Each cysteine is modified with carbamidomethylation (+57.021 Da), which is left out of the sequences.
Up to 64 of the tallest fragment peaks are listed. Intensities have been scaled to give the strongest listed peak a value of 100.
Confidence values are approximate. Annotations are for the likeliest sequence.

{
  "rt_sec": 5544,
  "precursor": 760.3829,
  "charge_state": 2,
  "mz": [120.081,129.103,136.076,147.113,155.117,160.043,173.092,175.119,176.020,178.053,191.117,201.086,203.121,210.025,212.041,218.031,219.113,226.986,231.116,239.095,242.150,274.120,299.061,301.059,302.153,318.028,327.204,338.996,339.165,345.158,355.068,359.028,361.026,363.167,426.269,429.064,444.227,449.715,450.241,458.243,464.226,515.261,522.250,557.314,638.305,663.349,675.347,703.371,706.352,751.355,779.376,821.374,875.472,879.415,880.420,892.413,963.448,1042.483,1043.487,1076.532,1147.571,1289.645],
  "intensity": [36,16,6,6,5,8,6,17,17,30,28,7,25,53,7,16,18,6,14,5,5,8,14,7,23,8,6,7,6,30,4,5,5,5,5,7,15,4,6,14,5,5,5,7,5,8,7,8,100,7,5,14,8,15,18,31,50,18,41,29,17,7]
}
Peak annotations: 706.352 (y(6)) | 963.448 (y(9)) | 120.081 (Imm-F) | 892.413 (y(8)) | 345.158 (internal-MAAA) | 1076.532 (y(10)) | 191.117 (internal-FA-CO) | 203.121 (a(2)) | 302.153 (b(3)) | 219.113 (internal-FA) | 1147.571 (y(11)) | 175.119 (y(1)) | 444.227 (b(5)) | 231.116 (b(2)) | 821.374 (y(7)) | 274.120 (internal-MAA) | 201.086 (internal-AE) | 557.314 (b(6)) | 1289.645 (y(13)) | 173.092 (internal-AE-CO) | 327.204 (internal-AAAL)
Peptide call: VMAAALAADPSFAER - firm, 99%
Modifications: none | Molecular formula: C66H106N18O21S | Backbone bonds with an ion: 9 of 14 | Protein match: non-specific serine/threonine protein kinase (ppkA, Q9I758) | Residues the ladder does not order: V1-M2, P10-E14

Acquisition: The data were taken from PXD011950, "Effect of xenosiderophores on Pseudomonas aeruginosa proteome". Sample species: Pseudomonas aeruginosa PAO1. Cells lysed by sonication; protein precipitated with ammonium acetate in methanol, reduced, alkylated and digested with trypsin; nanoLC-MS/MS on an EASY-nLC 1000 with a Q Exactive Plus, label-free shotgun proteomics. The sample: strain: PAO1; material: cell lysate; medium: iron-starvation medium. Proteolysis: trypsin.